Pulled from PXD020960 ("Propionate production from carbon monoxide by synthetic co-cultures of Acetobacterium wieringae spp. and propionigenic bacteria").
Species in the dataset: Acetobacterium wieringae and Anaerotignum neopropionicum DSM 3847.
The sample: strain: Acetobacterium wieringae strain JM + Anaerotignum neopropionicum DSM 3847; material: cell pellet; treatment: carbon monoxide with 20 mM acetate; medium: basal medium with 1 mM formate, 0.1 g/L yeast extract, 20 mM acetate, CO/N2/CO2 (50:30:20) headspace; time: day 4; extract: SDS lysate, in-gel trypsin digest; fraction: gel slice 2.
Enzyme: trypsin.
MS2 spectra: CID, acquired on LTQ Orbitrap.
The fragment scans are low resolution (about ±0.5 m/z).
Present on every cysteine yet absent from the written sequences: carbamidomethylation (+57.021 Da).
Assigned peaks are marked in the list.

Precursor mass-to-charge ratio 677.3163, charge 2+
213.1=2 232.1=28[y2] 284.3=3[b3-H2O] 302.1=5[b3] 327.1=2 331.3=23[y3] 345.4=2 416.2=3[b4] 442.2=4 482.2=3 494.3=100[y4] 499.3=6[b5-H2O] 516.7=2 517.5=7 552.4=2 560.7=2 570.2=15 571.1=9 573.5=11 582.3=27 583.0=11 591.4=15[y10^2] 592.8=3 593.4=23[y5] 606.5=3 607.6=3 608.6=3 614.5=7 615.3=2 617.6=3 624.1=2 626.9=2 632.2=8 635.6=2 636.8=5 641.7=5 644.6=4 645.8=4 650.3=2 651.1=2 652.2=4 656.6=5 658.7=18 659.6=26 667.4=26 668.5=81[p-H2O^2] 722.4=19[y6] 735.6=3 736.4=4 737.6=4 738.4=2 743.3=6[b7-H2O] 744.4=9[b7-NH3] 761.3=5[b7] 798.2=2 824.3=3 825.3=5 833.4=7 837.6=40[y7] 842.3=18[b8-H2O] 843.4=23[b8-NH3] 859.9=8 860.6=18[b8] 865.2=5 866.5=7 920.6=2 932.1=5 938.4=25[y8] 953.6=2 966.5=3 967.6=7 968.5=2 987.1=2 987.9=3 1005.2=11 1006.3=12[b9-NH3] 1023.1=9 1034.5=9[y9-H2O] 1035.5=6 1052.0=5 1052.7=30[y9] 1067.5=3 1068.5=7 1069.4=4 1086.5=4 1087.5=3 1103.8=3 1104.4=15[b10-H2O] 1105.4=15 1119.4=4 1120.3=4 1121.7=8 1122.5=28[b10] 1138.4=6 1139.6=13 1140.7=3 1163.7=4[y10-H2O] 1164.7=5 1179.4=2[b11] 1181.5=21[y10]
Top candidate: TAENTDEVYVGR
Confidence: very high
Formula: C56H88N16O23; Calculated mass: 1352.6208 Da; Matched intensity: 57%; Bonds covered: 10 of 11; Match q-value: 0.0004; Taxon: Acetobacterium wieringae